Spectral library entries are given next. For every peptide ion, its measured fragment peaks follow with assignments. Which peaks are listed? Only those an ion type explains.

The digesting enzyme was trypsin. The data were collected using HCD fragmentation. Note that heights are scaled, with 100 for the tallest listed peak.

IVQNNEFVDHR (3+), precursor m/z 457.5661
101.071	16	imm(Q)
102.055	19	imm(E)
110.072	69	imm(H)
120.081	34	imm(F)
175.119	40	y1
185.165	54	a2
312.178	100	y2
427.205	23	y3
526.273	20	y4
673.346	21	y5
1030.475	12	y8
How sure: 99%

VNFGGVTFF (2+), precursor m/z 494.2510
120.081	100	imm(F)
166.086	31	y1
186.124	2	a2
197.092	2	b2-NH3
201.124	2	int(VT)
205.098	1	int(FG)
214.119	10	b2
221.129	11	int(TF-CO)
231.113	1	int(TF-H2O)
234.124	3	int(NF-CO)
240.135	1	int(GVT-H2O)
249.124	4	int(TF)
258.145	1	int(GVT)
262.119	7	int(NF)
313.155	7	y2
315.167	2	int(GGVT)
319.139	2	int(NFG)
333.192	4	a3
361.187	4	b3
376.161	3	int(NFGG)
447.234	2	a5
458.203	2	b5-NH3
475.230	3	b5
How sure: 98%

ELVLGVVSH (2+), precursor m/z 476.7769
102.055	9	a1
110.071	17	imm(H)
129.102	3	int(GV-CO)
156.077	78	y1
157.097	6	int(GV)
185.165	19	int(LV-CO)
187.108	4	int(VS)
213.160	7	int(LV)
215.139	100	a2
225.099	22	y2-H2O
225.123	15	b2-H2O
243.109	93	y2
243.134	65	b2
256.166	7	int(GVV)
270.181	14	int(VLG)
306.179	2	y6^2+
324.167	4	y3-H2O
324.192	11	b3-H2O
342.177	31	y3
342.202	8	b3
343.197	5	int(GVVS)
369.249	7	int(VLGV)
437.276	3	b4-H2O
441.244	7	y4
480.257	4	y5-H2O
498.267	54	y5
593.342	3	y6-H2O
611.352	38	y6
710.419	14	y7
How sure: 99%